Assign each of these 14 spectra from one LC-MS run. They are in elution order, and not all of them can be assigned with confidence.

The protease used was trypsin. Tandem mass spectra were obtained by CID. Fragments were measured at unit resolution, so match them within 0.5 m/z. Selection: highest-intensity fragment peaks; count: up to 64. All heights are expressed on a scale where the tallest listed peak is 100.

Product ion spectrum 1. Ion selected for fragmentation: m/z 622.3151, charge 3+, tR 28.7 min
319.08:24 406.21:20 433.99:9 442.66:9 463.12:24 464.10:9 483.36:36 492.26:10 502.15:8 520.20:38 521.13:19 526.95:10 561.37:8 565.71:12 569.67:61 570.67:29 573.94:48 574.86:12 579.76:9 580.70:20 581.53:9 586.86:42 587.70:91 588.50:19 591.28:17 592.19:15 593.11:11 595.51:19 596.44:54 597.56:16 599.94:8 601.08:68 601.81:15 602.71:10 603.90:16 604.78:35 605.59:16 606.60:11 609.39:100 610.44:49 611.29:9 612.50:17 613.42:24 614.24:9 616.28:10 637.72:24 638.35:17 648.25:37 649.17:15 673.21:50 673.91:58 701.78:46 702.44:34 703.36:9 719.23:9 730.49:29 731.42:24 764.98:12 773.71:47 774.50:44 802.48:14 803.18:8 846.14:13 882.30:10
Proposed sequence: (+57.02)-VRPASSAASVYAGAGGSGSR
Certainty: favoured
What each peak is: y3 (319.08), y4 (406.21), b9^2+ (442.66), y5 (463.12), y5 isotope (464.10), b10^2+ (492.26), y6-H2O (502.15), y6 (520.20), b11^2+ (573.94), y7 (591.28), b12^2+ (609.39), b13^2+ (637.72), y8 (648.25), b14^2+ (673.21), b15^2+ (701.78), y9 (719.23), b16^2+ (730.49), b17^2+ (773.71), b18^2+ (802.48), b19^2+ or y19-H2O^2+ (846.14), y10 (882.30)

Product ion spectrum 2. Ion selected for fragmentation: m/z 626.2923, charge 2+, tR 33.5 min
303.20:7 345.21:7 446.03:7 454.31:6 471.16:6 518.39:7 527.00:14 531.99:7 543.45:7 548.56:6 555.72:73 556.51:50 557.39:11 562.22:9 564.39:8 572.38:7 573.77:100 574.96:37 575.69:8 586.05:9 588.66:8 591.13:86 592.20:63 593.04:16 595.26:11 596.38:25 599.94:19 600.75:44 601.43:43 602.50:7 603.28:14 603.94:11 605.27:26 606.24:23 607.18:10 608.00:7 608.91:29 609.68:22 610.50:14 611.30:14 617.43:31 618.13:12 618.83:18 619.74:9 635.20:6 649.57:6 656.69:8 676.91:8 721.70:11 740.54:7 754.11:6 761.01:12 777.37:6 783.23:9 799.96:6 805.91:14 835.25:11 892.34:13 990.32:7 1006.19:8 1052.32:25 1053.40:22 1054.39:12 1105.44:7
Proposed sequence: AAGC(+57.02)D(+57.02)FNNVVK
Certainty: uncertain
Not ruled out: (+57.02)-AAGC(+57.02)DFNNVVK - outside chance
What each peak is for the first candidate: y3 (345.21), y8^2+ (527.00), b5 (531.99), y9^2+ (555.72), y10^2+ (591.13), precursor-H2O^2+ (617.43), y7 (892.34), b9 (1006.19), y8 (1052.32), b10 (1105.44)

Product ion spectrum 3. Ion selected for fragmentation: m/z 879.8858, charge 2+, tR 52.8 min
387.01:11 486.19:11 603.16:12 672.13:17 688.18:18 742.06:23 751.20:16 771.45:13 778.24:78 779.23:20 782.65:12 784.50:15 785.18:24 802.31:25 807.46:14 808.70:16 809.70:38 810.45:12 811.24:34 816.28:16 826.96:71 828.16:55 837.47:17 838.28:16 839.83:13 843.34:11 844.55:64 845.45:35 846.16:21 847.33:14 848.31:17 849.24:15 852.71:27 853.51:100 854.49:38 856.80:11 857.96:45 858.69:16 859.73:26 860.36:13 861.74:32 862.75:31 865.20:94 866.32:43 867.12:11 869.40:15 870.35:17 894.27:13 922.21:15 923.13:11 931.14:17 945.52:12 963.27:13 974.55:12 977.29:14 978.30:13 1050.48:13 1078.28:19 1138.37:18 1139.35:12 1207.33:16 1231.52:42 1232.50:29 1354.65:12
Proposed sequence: EFGASEC(+57.02)ISPQD(+57.02)FSK
Certainty: favoured
What each peak is: b4-H2O (387.01), b6-H2O (603.16), y6 (778.24), y6 isotope (779.23), y7-NH3 (848.31), y7 (865.20), y7 isotope (866.32), b8 (894.27), b9-H2O (963.27), b10 (1078.28), y9 (1138.37), y9 isotope (1139.35), y11 (1354.65)

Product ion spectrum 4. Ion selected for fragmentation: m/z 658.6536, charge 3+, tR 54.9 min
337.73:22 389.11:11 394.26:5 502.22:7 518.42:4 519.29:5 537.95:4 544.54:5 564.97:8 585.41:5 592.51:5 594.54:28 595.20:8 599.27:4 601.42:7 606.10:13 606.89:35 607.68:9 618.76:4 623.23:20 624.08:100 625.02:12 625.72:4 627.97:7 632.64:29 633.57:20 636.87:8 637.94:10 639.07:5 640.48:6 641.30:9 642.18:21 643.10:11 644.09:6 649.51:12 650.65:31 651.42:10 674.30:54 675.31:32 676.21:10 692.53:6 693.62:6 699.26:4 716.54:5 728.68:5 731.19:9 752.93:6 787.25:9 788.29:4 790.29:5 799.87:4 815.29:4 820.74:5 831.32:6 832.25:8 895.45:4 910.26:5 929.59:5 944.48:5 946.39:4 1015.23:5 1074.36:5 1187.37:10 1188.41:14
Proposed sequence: (+57.02)-DYLHGDNSDIIPTDTIK
Certainty: outside chance
Not ruled out: DYLHGDNSD(+57.02)IIPTDTIK - outside chance; DYLH(+57.02)GDNSDIIPTDTIK - outside chance
What each peak is for the first candidate: y6^2+ (337.73), y7^2+ (394.26), b10^2+ (594.54), b11-NH3^2+ or b11-H2O^2+ (642.18), b11^2+ (650.65), y6 (674.30), b12^2+ (699.26), y7 (787.25), y7 isotope (788.29), b9 (1074.36), b10 (1187.37)

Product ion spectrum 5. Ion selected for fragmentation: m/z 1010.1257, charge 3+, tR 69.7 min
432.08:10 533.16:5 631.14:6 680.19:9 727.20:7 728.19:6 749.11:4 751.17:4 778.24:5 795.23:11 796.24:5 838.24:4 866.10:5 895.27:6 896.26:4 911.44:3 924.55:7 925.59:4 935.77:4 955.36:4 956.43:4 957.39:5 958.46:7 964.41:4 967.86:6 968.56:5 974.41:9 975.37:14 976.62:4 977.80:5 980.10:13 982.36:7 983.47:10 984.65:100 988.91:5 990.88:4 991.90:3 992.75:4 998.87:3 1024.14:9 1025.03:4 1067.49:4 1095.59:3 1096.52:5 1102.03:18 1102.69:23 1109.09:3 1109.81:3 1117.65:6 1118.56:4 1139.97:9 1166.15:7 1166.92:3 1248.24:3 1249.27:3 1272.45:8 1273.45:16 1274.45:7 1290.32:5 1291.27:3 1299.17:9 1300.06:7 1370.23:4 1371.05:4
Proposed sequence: (+57.02)-GQNNPQVC(+57.02)PYNLYAEQLSGSAFTC(+57.02)PR
Certainty: outside chance
What each peak is: y3 (432.08), y4 (533.16), y5 (680.19), y6 (751.17), b7-NH3 (778.24), b7 (795.23), b7 isotope (796.24), y7 (838.24), y8 (895.27), y8 isotope (896.26), b8 (955.36), y9-H2O (964.41), y17-H2O^2+ (980.10), y9 (982.36), y17^2+ (988.91), b17^2+ (1024.14), b18^2+ (1067.49), b20^2+ (1139.97), b23^2+ (1299.17)

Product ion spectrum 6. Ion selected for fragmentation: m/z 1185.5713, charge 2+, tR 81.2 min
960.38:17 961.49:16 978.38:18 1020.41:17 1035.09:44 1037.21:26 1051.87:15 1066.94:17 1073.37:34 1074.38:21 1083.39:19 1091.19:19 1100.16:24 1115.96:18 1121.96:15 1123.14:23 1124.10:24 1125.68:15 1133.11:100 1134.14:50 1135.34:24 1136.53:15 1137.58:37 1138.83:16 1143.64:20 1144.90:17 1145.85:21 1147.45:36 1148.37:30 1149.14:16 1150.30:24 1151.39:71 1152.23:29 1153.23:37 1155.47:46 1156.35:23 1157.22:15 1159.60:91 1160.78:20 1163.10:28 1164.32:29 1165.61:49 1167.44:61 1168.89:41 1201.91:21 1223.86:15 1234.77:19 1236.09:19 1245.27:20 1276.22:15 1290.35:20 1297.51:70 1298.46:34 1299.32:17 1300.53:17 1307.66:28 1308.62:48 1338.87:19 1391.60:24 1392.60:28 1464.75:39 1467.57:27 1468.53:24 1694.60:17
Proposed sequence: (+57.02)-IMSAGQEEGIGDFGTYALNALR
Certainty: uncertain
What each peak is: b9 (960.38), y9 (978.38), y20^2+ (1035.09), b10 (1073.37), b10 isotope (1074.38), y10 (1125.68), b12 (1245.27), y12 (1297.51), y12 isotope (1298.46), b13 (1392.60), y14 (1467.57), y14 isotope (1468.53)

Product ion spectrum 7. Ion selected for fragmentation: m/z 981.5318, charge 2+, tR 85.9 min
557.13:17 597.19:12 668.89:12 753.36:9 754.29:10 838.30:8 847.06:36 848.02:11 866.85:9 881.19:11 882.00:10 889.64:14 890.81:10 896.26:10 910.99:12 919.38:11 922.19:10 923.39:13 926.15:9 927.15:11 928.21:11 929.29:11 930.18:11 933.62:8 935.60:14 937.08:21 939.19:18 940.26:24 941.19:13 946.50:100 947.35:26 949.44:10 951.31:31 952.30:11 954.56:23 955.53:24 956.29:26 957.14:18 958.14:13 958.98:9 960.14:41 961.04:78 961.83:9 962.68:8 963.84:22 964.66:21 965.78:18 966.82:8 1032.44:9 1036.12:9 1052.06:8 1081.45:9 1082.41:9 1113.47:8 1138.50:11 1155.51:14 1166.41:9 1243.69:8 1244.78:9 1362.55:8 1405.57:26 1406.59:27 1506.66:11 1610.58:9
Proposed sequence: (+57.02)-VLWTPQVLTNGVQFFR
Certainty: outside chance
What each peak is: b4 (557.13), y4 (597.19), y6 (753.36), a6 or y13^2+ (754.29), y14^2+ (847.06), y9 (1081.45), y12 (1405.57), y12 isotope (1406.59), y13 (1506.66)

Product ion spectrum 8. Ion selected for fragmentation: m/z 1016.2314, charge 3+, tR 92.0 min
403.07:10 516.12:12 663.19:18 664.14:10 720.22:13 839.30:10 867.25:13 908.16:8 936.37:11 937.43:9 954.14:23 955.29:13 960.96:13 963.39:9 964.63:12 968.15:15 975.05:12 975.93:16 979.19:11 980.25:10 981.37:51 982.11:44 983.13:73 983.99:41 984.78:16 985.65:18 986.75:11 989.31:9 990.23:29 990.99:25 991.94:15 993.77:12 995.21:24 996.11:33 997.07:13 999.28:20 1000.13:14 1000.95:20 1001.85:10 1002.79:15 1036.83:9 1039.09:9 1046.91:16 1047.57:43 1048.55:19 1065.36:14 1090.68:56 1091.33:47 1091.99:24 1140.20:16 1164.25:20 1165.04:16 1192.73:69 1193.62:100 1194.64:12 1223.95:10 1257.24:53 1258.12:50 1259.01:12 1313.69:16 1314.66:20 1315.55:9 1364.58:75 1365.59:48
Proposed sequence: (+57.02)-YVTLEGFSQPVAVFLGVPFAKPPLGSLR
Certainty: outside chance
What each peak is: b5 (663.19), b5 isotope (664.14), b6 (720.22), b7 or y8 (867.25), b8-H2O (936.37), b18^2+ (981.37), y19^2+ (983.13), y20^2+ (1047.57), y21^2+ or b20^2+ (1090.68), y22^2+ (1164.25), y23^2+ (1192.73), y24^2+ (1257.24), y25^2+ (1313.69), y26^2+ (1364.58)

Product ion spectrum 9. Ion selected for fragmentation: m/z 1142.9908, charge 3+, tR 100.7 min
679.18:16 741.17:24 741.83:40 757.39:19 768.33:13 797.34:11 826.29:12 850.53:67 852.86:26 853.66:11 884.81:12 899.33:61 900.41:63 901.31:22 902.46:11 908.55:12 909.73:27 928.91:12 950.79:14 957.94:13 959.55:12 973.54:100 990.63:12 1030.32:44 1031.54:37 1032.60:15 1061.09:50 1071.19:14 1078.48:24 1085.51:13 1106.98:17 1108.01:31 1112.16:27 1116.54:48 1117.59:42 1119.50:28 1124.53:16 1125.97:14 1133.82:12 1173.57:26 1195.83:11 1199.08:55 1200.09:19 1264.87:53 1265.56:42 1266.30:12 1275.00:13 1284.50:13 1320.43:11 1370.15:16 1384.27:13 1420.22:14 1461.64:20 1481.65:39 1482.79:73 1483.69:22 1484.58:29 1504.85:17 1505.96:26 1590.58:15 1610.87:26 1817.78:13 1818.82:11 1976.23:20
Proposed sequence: VFPPN(+0.98)LEKPTLAIIGLIQPLGAIMPISELQGR
Certainty: uncertain
Not ruled out: VFPPNLEKPTLAIIGLIQ(+0.98)PLGAIMPISELQGR - outside chance
What each peak is for the first candidate: b16^2+ or y16-H2O^2+ (852.86), y8 (899.33), b17-H2O^2+ (900.41), b17^2+ or y17-H2O^2+ (909.73), y27^3+ (957.94), b18^2+ (973.54), y9 (1030.32), y30^3+ (1061.09), b20^2+ (1078.48), b21^2+ (1106.98), b10 (1124.53), b23^2+ (1199.08), b24^2+ (1264.87), b26^2+ (1370.15), y14 (1481.65)

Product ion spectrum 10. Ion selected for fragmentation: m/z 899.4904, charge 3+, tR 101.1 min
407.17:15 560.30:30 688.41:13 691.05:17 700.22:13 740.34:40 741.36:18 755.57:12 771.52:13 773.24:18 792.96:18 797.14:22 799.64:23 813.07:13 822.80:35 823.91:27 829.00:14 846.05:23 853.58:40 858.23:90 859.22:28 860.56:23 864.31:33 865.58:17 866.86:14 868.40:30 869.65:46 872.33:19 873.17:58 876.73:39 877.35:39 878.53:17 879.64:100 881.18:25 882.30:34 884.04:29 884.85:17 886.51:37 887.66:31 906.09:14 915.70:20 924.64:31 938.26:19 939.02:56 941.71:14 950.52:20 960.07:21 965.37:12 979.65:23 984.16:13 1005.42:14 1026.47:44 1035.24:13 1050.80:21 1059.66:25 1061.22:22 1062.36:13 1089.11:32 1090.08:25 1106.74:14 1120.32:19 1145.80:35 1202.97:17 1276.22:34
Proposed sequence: (+57.02)-IVEAVKELDQDTVFALANYILFK
Certainty: outside chance
What each peak is: y3 (407.17), b12-H2O^2+ (691.05), b12^2+ or y12^2+ (700.22), b14^2+ (822.80), b15^2+ (858.23), y7 (868.40), y15^2+ (879.64), b16-H2O^2+ (906.09), b17-H2O^2+ (941.71), b17^2+ (950.52), b19^2+ (1089.11), b20^2+ (1145.80)

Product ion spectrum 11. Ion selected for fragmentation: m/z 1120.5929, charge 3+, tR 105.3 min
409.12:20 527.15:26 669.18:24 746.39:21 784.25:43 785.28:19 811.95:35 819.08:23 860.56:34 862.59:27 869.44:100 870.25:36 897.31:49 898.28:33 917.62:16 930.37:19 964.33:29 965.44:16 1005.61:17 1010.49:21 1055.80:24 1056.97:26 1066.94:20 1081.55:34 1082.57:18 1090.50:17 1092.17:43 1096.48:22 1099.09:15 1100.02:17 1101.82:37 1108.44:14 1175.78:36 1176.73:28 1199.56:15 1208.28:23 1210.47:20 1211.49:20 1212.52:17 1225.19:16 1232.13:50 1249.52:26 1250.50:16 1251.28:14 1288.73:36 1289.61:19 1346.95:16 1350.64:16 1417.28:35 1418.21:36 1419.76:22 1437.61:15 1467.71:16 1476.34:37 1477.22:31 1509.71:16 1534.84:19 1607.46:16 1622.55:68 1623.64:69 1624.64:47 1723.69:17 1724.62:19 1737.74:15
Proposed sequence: (+57.02)-KEVLPQLVDAVTSAQTPDSLEAILDFLDFK
Certainty: uncertain
Not ruled out: KE(+57.02)VLPQLVDAVTSAQTPDSLEAILDFLDFK - outside chance; K(+57.02)EVLPQLVDAVTSAQTPDSLEAILDFLDFK - outside chance
What each peak is for the first candidate: y3 (409.12), b4 (527.15), y5 (669.18), y6 (784.25), y6 isotope (785.28), y14^2+ (811.95), b15^2+ (819.08), b16-H2O^2+ (860.56), y15^2+ (862.59), b16^2+ (869.44), y7 (897.31), y7 isotope (898.28), b8 (964.33), b8 isotope (965.44), y18^2+ (1005.61), y8 (1010.49), y19^2+ (1055.80), y9 (1081.55), y9 isotope (1082.57), y20-H2O^2+ (1096.48), b22^2+ (1175.78), y10 (1210.47), b23^2+ (1232.13), b11 (1249.52), b11 isotope (1250.50), b24^2+ (1288.73), b12 (1350.64), y26^2+ (1417.28), b26^2+ (1419.76), b13 (1437.61), b27^2+ (1476.34), b29^2+ (1607.46), y14 (1622.55), y14 isotope (1623.64), y15 (1723.69), y15 isotope (1724.62), b16 (1737.74)

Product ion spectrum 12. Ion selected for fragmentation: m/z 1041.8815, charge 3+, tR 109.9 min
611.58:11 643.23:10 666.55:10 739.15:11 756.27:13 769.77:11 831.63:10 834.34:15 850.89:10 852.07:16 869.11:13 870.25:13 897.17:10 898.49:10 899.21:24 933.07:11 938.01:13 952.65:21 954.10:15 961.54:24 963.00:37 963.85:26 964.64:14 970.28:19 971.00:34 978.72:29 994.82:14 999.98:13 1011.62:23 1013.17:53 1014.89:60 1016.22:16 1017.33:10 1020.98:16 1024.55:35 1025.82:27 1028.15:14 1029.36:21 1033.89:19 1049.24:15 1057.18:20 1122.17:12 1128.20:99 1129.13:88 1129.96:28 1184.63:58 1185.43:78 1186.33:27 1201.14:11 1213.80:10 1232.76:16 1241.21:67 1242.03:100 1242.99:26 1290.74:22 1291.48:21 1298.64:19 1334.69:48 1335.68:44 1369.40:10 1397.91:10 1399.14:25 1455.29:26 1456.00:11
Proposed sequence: SQLQSVLLC(+57.02)GIETQAC(+57.02)ILNTALDLLH(+57.02)R
Certainty: outside chance
Not ruled out: SQLQSVLLC(+57.02)GIETQAC(+57.02)ILNTALD(+57.02)LLHR - outside chance
What each peak is for the first candidate: b6 (643.23), b7 (756.27), y15^2+ (898.49), y16^2+ (963.00), y26^3+ (1013.17), b9 (1029.36), y19^2+ (1128.20), y20^2+ (1184.63), y21^2+ (1241.21), y22^2+ (1290.74), y23^2+ (1334.69), b25-H2O^2+ (1369.40)

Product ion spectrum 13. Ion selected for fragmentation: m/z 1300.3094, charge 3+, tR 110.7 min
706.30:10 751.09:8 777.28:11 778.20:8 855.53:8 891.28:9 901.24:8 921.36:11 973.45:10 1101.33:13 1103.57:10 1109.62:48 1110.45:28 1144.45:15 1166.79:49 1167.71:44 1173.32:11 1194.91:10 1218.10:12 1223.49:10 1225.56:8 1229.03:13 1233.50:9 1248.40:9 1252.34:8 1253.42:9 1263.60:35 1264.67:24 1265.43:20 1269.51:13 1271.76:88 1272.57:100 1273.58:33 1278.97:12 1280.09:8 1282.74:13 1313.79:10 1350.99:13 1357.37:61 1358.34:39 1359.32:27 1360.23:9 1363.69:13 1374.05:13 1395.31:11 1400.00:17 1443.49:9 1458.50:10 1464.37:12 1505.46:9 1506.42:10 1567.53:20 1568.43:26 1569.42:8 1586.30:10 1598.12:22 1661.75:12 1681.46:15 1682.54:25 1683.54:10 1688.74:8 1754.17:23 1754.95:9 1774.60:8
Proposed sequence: (+57.02)-HLC(+57.02)DAFTAQAGQPINPNTMLNNAVC(+57.02)NVIASLIFAR
Certainty: uncertain
What each peak is: y6 (706.30), y7 (777.28), b8 (973.45), b9 (1101.33), y10 (1103.57), y20^2+ (1109.62), y21^2+ (1166.79), y22^2+ (1223.49), b22^2+ (1233.50), y11 (1263.60), y11 isotope (1264.67), y23^2+ (1271.76), b12 (1357.37), b12 isotope (1358.34), y26^2+ (1400.00), b27^2+ (1505.46), b14 (1567.53), y15 (1661.75), b15 (1681.46), b32^2+ (1754.17), y16 (1774.60)

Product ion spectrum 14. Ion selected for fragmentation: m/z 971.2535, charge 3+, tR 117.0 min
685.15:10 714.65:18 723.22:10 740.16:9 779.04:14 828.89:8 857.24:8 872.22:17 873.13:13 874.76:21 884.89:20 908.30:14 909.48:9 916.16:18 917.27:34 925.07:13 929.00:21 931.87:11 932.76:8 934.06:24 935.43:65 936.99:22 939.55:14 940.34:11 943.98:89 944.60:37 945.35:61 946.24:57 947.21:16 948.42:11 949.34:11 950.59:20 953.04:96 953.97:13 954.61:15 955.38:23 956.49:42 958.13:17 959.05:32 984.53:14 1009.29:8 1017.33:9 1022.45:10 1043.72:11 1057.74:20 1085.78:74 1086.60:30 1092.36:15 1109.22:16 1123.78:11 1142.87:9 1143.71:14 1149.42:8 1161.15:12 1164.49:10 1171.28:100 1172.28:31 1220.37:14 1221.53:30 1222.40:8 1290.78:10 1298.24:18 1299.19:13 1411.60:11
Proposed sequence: SNLGVVGLGGLISSLAGLLTVVYPQLKLK as its M+2 isotope
Certainty: outside chance
Not ruled out: SNLGVVGLGGLISSLAGLLTVVYPQ(+0.98)LKLK as its M+1 isotope - outside chance
What each peak is for the first candidate: y15^2+ (828.89), y16^2+ (872.22), y21^2+ (1085.78), y24^2+ (1220.37), y26^2+ (1298.24)